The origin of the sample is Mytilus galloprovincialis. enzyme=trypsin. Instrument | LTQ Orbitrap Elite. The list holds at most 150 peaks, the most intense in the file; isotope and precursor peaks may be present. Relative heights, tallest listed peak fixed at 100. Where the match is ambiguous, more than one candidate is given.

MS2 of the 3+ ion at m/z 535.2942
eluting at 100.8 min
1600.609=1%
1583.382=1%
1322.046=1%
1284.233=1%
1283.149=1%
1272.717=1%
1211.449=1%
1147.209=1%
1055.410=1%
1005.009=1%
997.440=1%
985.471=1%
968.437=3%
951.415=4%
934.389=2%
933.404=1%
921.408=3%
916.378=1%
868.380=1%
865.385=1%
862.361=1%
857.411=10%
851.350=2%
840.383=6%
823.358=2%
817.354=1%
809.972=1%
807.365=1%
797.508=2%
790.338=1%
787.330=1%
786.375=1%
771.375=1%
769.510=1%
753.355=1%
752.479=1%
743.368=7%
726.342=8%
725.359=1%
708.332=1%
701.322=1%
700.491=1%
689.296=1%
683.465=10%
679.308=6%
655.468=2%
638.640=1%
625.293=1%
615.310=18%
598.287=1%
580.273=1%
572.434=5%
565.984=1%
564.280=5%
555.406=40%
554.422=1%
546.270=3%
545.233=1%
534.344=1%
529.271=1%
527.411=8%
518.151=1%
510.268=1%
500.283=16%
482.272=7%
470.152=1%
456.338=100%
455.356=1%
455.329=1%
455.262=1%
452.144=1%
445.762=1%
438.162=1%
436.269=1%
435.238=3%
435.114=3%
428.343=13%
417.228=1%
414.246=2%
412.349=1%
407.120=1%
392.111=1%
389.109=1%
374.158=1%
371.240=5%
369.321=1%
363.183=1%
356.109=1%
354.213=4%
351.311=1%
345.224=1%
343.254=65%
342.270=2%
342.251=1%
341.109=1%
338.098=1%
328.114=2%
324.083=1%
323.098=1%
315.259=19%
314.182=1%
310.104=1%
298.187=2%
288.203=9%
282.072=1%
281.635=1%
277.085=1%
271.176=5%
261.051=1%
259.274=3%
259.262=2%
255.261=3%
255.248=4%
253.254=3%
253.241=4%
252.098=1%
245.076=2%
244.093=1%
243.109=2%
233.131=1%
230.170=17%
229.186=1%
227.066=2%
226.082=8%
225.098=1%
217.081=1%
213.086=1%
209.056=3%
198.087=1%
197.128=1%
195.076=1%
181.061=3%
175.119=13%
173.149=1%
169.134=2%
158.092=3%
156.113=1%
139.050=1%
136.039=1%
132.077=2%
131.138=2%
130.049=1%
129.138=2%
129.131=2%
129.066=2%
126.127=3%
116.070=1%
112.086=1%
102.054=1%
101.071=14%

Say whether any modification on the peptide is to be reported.
Yes, the peptide carries a TMT 6/10/11-plex tag on the N-terminus and oxidation on M9.

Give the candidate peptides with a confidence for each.
[TMT6plex]-LLVQNQDEM[Oxidation]LR
Confidence in the match: 99%

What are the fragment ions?
101.07,imm. Q
102.05,imm. E
112.09,imm. R-NH3
126.13,reporter ion
129.13,reporter ion
129.14,reporter ion
131.14,reporter ion
158.09,y1-NH3
175.12,y1
217.08,internal DE-CO
227.07,internal DE-H2O
230.17,cleaved tag
243.11,internal QN
244.09,internal QD
245.08,internal DE
271.18,y2-NH3
277.09,internal EM[Oxidation]
288.20,y2
315.26,a1
343.25,b1
371.24,y3-CH4SO
392.11,internal DEM[Oxidation]
417.23,y3-H2O
428.34,a2
435.24,y3
455.26,internal LVQN
456.34,b2
500.28,y4-CH4SO
527.41,a3
546.27,y4-H2O
555.41,b3
564.28,y4
615.31,y5-CH4SO
655.47,a4
679.31,y5
683.47,b4
743.37,y6-CH4SO
769.51,a5
790.34,y6-NH3
797.51,b5
807.37,y6
857.41,y7-CH4SO
921.41,y7
985.47,y8-CH4SO